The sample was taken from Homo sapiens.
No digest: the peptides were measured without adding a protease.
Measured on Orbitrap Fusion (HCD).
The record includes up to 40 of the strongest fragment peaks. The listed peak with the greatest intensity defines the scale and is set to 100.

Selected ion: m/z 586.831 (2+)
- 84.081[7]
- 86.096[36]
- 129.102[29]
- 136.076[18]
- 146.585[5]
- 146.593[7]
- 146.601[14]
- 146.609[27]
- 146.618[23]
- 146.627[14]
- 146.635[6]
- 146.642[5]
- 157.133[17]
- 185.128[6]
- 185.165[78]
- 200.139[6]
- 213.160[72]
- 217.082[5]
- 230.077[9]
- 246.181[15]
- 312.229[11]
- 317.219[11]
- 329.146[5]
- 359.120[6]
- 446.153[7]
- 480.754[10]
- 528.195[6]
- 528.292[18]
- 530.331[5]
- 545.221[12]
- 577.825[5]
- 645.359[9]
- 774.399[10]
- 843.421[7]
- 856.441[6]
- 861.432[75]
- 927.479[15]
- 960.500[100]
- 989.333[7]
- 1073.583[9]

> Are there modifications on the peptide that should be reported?
No, there is none to report.

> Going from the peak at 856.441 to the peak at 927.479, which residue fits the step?
Peak-to-peak difference 71.038; matches alanine (A), residue mass 71.037.

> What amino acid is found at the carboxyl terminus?
Valine (V)

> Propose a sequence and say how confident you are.
  VLVSEDNVAKV: very strong, 99%

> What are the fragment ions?
246.181: y2, 317.219: y3, 530.331: y5, 645.359: y6, 774.399: y7, 861.432: y8, 960.500: y9, 480.754: y9++, 1073.583: y10, 213.160: b2, 312.229: b3, 856.441: b8, 927.479: b9, 528.292: b10++, 843.421: y8-H2O, 185.165: a2, 577.825: precursor-H2O++, 200.139: int. AK, 217.082: int. SE, 230.077: int. DN, 329.146: int. DNV, 359.120: int. EDN, 446.153: int. SEDN, 84.081: immonium K-NH3, 86.096: immonium L/I